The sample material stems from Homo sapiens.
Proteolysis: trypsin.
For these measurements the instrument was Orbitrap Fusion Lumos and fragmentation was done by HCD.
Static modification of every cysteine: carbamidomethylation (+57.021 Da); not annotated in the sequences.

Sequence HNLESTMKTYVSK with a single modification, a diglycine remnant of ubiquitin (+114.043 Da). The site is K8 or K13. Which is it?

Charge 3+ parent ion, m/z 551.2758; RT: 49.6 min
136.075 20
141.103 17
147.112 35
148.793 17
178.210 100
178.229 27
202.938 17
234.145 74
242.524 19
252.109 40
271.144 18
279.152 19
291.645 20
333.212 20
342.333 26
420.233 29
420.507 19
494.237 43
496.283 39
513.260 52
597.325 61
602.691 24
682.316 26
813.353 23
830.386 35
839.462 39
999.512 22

The site is K8, and the peptide is written HNLESTMK[+114.0429]TYVSK. y2 at 234.145, y4 at 496.283 and y5 at 597.325 can be matched with the modification on K8, but not with it on K13.

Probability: 99%
Assigned peaks:
136.08,imm Y
147.11,y1
234.15,y2
252.11,b2
333.21,y3
420.23,y6++
494.24,b4
496.28,y4
597.33,y5
682.32,b6
813.35,b7
839.46,y6